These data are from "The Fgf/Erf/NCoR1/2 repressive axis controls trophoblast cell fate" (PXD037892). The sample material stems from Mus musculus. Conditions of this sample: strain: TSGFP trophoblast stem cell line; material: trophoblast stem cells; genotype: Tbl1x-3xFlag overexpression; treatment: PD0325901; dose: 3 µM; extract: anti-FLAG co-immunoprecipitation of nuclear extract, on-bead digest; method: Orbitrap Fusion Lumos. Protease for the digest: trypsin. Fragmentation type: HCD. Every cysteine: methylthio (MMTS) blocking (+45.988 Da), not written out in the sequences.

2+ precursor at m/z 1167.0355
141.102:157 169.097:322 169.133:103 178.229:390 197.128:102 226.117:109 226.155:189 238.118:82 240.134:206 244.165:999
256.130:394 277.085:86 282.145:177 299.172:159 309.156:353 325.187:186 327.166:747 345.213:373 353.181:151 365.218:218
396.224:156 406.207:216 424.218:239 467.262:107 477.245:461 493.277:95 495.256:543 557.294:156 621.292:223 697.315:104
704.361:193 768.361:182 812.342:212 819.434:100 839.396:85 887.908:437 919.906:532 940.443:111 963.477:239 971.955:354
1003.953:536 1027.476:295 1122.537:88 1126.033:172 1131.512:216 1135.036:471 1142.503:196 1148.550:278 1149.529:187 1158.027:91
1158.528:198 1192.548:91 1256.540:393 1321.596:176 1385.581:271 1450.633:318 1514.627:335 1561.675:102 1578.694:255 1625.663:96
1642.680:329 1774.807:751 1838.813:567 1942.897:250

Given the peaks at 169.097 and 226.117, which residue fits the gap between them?
The distance between the peaks is 57.020, which fits the residue mass of glycine (G), 57.021.

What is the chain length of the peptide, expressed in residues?
It has 22 residues.

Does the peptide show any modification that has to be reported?
Yes. To be listed: oxidation on M18.

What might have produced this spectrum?
APGTPAPVQEENDSTAFM[Oxidation]ETPK (99%)

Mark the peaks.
[(244.165, "y2"), (1774.807, "y16-CH4SO"), (327.166, "b4"), (1838.813, "y16"), (495.256, "b6"), (1003.953, "y18(2+)"), (919.906, "y16(2+)"), (1135.036, "precursor-CH4SO(2+)"), (477.245, "b6-H2O"), (887.908, "y16-CH4SO(2+)"), (256.130, "internal PGT"), (1256.540, "y11"), (345.213, "y3"), (971.955, "y18-CH4SO(2+)"), (309.156, "b4-H2O"), (1514.627, "y13"), (1642.680, "y14"), (169.097, "b2"), (1450.633, "y13-CH4SO"), (1027.476, "y9"), (1385.581, "y12"), (1578.694, "y14-CH4SO"), (1942.897, "y18-CH4SO"), (424.218, "b5"), (963.477, "y9-CH4SO"), (621.292, "y5"), (365.218, "internal PAPV"), (406.207, "b5-H2O"), (1131.512, "y21(2+)"), (1158.528, "precursor-NH3(2+)"), (1142.503, "y10"), (704.361, "y6-CH4SO"), (226.155, "y2-H2O"), (325.187, "internal PVQ"), (768.361, "y6"), (1321.596, "y12-CH4SO"), (299.172, "a4"), (141.102, "a2"), (557.294, "y5-CH4SO"), (396.224, "a5"), (353.181, "internal PGTP"), (940.443, "y8"), (226.117, "b3"), (467.262, "a6"), (697.315, "internal PVQEEN"), (169.133, "internal PV-CO"), (197.128, "internal PV"), (819.434, "b9"), (1625.663, "y14-NH3"), (493.277, "internal PAPVQ"), (1158.027, "precursor-H2O(2+)"), (1192.548, "y11-CH4SO"), (277.085, "internal M[Oxidation]E"), (839.396, "y7"), (238.118, "internal PGT-H2O")]